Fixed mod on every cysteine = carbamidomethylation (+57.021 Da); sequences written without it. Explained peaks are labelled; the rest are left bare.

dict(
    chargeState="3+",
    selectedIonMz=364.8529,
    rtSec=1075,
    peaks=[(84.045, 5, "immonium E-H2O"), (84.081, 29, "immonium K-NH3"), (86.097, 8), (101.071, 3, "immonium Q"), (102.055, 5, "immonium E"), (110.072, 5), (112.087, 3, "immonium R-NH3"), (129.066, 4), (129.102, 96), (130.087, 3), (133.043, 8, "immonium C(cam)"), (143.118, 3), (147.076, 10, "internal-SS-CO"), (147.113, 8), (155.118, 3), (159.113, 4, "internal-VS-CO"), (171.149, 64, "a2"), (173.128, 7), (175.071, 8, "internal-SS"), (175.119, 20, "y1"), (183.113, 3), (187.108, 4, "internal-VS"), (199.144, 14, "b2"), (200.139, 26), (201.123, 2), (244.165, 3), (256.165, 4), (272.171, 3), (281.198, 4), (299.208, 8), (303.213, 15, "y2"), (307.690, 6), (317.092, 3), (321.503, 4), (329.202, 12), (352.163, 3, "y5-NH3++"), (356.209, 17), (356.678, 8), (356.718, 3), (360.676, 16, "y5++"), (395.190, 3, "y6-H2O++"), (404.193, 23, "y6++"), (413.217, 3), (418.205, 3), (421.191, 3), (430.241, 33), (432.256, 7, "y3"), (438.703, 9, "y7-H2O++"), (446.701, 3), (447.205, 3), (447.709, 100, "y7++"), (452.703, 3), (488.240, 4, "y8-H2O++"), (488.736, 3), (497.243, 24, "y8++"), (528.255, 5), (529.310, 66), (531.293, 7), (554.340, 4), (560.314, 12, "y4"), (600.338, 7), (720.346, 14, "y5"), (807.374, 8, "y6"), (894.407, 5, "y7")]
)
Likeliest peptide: VVSSCQEKR (0.99)
PTMs: only the fixed ones; Elemental formula: C43H77N15O16S; Calculated mass: 1091.5393 Da; Precursor mass error: -2.3 ppm; Intensity explained: 52%; Measured neutral mass: 1091.537 Da; Order not fixed by the main ion series: none

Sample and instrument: Taxonomy: Homo sapiens. Sample details: material: glioblastoma cell line cells. Ions fragmented via HCD.